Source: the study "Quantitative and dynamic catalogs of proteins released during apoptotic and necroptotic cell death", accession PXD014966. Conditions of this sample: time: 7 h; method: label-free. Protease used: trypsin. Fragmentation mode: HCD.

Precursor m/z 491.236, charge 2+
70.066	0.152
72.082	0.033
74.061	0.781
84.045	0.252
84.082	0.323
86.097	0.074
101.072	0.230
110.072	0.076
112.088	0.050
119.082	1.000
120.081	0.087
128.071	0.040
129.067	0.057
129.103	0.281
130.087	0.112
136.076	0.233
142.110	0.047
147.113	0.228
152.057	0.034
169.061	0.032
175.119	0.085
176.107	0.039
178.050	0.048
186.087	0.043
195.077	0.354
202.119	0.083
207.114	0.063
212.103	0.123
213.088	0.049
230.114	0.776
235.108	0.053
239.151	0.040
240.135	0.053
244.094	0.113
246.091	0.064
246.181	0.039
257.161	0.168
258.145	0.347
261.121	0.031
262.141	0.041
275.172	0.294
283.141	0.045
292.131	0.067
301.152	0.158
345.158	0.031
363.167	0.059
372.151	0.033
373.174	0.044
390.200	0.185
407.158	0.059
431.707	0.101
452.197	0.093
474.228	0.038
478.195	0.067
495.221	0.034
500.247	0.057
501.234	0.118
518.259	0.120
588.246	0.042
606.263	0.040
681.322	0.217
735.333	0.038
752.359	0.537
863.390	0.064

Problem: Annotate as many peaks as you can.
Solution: 147.11 [y1 +K], 275.17 [y2 +Q], 390.20 [y3 +D], 518.26 [y4 +Q], 681.32 [y5 +Y], 752.36 [y6 +A], 230.11 [b2 +TQ], 301.15 [b3 +A], 129.10 [y1-H2O], 130.09 [y1-NH3], 257.16 [y2-H2O], 258.15 [y2-NH3], 373.17 [y3-NH3], 500.25 [y4-H2O], 501.23 [y4-NH3], 735.33 [y6-NH3], 863.39 [y7-NH3], 431.71 [y7-H2O²⁺], 212.10 [b2-H2O], 213.09 [b2-NH3], 283.14 [b3-H2O], 74.06 [a1], 202.12 [a2], 207.11 [internal AY-CO], 235.11 [internal AY], 244.09 [internal QD], 292.13 [internal YQ], 363.17 [internal QAY], 372.15 [internal QDQ], 407.16 [internal YQD], 478.20 [internal AYQD], 84.05 [Imm-Q-NH3], 84.08 [Imm-K-NH3], 101.07 [Imm-Q], 136.08 [Imm-Y]

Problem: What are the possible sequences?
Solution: TQAYQDQK, probability 99%